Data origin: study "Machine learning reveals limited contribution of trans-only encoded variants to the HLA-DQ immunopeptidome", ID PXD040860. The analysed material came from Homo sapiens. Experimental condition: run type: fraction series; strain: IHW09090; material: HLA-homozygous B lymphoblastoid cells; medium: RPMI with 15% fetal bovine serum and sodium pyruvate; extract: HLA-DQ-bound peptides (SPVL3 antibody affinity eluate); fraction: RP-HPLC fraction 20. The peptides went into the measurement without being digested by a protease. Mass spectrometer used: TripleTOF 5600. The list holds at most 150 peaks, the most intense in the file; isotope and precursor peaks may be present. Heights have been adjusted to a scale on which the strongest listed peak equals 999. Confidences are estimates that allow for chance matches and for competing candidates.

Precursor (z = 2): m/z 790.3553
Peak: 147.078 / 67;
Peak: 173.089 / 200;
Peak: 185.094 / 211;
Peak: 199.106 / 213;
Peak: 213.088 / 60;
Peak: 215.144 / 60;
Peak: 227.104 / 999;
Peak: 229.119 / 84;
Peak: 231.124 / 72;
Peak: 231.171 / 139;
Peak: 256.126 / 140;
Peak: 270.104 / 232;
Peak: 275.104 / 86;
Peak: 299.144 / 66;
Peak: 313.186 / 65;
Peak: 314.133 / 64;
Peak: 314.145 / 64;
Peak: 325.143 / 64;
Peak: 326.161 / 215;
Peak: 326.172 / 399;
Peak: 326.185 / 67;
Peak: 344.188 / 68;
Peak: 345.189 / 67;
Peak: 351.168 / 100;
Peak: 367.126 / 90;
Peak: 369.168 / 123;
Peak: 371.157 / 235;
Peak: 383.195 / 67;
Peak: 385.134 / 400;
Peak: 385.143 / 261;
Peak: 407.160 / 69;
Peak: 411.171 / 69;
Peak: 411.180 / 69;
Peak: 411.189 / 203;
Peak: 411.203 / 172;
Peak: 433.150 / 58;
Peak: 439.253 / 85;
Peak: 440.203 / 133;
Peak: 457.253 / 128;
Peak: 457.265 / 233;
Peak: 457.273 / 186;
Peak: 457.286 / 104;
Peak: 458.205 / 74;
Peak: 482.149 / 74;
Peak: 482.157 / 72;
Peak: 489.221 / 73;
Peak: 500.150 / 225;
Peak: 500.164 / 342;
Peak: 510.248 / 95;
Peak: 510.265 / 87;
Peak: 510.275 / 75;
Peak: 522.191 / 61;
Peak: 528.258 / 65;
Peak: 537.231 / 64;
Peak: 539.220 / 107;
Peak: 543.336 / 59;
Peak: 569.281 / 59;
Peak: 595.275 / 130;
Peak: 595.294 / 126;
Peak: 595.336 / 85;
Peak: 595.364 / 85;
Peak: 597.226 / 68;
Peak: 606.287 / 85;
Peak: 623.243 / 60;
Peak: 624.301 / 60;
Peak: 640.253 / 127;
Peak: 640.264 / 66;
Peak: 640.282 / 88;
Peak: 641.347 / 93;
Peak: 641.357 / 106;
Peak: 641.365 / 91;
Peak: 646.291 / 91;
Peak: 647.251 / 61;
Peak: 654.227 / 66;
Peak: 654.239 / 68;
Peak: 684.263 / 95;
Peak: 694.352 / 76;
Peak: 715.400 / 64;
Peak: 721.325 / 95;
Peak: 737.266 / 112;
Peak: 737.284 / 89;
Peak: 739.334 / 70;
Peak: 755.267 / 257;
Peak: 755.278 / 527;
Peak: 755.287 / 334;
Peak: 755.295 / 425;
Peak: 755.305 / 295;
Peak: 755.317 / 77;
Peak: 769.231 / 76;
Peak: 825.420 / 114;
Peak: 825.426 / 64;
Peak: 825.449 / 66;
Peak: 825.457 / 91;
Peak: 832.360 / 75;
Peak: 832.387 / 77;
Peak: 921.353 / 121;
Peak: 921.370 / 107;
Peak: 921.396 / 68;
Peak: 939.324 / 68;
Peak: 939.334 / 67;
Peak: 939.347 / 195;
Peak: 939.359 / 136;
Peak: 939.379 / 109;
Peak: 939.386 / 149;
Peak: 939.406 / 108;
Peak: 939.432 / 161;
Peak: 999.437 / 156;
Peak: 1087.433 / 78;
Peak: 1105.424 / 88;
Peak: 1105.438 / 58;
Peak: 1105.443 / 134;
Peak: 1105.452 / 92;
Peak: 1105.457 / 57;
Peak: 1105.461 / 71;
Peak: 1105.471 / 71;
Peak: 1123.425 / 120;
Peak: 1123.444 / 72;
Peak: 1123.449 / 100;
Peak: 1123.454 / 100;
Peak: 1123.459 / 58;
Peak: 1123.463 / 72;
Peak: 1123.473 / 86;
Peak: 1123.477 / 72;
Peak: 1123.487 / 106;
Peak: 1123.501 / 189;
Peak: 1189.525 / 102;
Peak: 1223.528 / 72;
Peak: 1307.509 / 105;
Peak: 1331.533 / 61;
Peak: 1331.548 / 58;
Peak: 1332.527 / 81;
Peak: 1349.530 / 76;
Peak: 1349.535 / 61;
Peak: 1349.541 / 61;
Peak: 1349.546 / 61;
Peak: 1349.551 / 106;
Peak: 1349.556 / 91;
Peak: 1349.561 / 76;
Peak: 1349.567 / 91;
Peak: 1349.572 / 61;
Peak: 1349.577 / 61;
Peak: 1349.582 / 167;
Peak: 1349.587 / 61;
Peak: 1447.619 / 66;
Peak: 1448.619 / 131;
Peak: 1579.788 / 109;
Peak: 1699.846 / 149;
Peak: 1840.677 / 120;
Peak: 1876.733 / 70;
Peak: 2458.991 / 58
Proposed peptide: DPGDDPGTPSPSPEVI
Confidence: 0.99
Elemental formula: C67H102N16O28 | Calculated monoisotopic mass: 1578.7049 Da | Intensity explained: 26% | Backbone bonds with an ion: 11 of 15 | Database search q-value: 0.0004 | Protein match: GEM-interacting protein (GMIP, Q9P107) | Position in protein: 653-668 | Organism: Homo sapiens | Observed mass: 1578.696 Da
What each peak is: a2 (185.09) | b2 (213.09) | y2 (231.17) | b3 (270.10) | internal SPE (314.13) | internal PEV (326.17) | b4-H2O (367.13) | internal DPGT (371.16) | internal TPSP (383.20) | b4 (385.13) | internal PSPE (411.19) | y4-H2O (439.25) | y4 (457.27) | b5-H2O (482.15) | b5 (500.16) | internal PSPSPE (595.28) | b6 (597.23) | y6 (641.35) | b7 (654.24) | b8-H2O (737.27) | b8 (755.29) | y8 (825.42) | b10-H2O (921.35) | b10 (939.38) | b12-H2O (1105.44) | b12 (1123.45) | b14-H2O (1331.53) | b14-H2O isotope (1332.53) | b14 (1349.55) | b15 (1448.62)